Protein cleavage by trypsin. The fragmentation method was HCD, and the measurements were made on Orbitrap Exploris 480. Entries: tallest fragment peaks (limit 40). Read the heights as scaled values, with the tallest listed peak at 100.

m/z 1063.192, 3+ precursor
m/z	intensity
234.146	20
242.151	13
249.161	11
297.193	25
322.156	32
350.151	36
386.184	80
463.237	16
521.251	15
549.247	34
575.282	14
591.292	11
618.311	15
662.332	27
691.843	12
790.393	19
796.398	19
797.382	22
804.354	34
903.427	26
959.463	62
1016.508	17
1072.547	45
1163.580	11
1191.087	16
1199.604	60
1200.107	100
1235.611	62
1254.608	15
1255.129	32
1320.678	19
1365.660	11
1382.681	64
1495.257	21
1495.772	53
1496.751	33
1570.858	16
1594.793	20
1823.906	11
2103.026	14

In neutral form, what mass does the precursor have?
With 1.00728 as the proton mass, (m/z − 1.00728) × 3 = 3186.554 Da.

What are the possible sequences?
AQWYLQPAKYDNDVLFYIYNREYSK (99%)

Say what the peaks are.
y2 234.146; y6 796.398; y7 959.463; y8 1072.547; y9 1235.611; y9^2 618.311; y10 1382.681; y10^2 691.843; y11 1495.772; y14 1823.906; y19^2 1199.604; b3 386.184; b4 549.247; b5 662.332; b6 790.393; y10-17 1365.660; y19-17^2 1191.087; y20-18^2 1254.608; a4 521.251; int LQ 242.151; int PAK 297.193; int WY-28 322.156; int WY 350.151; int WYL 463.237; int PAKYD 575.282; int QWYL 591.292; y19^2 13C 1200.107